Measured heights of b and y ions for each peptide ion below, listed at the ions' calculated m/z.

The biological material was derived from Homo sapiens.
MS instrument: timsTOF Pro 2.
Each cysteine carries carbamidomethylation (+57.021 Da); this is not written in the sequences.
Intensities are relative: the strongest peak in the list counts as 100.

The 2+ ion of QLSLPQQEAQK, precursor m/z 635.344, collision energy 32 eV
242.150: 20 b2, 329.182: 18 b3,
442.266: 38 b4, 475.251: 25 y4,
603.310: 8 y5, 731.368: 14 y6,
828.421: 100 y7, 924.479: 10 b8,
941.505: 28 y8, 1028.537: 35 y9,
1123.574: 6 b10, 1141.621: 11 y10

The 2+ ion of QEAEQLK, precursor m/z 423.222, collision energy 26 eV
258.108: 21 b2, 260.197: 12 y2,
329.146: 39 b3, 388.255: 36 y3,
458.188: 22 b4, 517.298: 42 y4,
588.335: 100 y5, 699.331: 2 b6,
717.378: 30 y6

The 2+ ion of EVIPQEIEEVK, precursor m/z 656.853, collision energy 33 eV
229.118: 23 b2, 246.181: 14 y2,
342.202: 27 b3, 504.266: 21 y4,
617.350: 18 y5, 746.393: 16 y6,
874.452: 7 y7, 971.504: 100 y8,
1067.526: 8 b9, 1084.589: 20 y9,
1166.594: 2 b10

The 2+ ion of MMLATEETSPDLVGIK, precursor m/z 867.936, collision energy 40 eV
260.197: 38 y2, 263.088: 14 b2,
317.218: 24 y3, 376.172: 40 b3,
416.287: 17 y4, 447.209: 19 b4,
529.371: 10 y5, 548.257: 29 b5,
644.398: 13 y6, 677.300: 44 b6,
741.451: 47 y7, 806.342: 12 b7,
828.483: 43 y8, 907.390: 41 b8,
929.530: 100 y9, 994.422: 10 b9,
1058.573: 35 y10, 1187.615: 20 y11,
1288.663: 22 y12, 1359.700: 16 y13

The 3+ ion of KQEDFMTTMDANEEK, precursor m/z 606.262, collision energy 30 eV
257.161: 13 b2, 276.155: 18 y2,
386.203: 5 b3, 405.198: 12 y3,
418.676: 47 y7^2, 440.697: 23 b7^2,
469.200: 12 y8^2, 501.230: 13 b4,
519.241: 14 y4, 519.724: 13 y9^2,
556.741: 15 b9^2, 590.278: 19 y5,
614.255: 14 b10^2, 648.299: 61 b5,
649.773: 7 b11^2, 705.305: 100 y6,
716.292: 6 y12^2, 779.339: 43 b6,
836.345: 59 y7, 880.387: 14 b7,
937.393: 31 y8, 981.435: 17 b8,
1038.441: 8 y9, 1112.475: 2 b9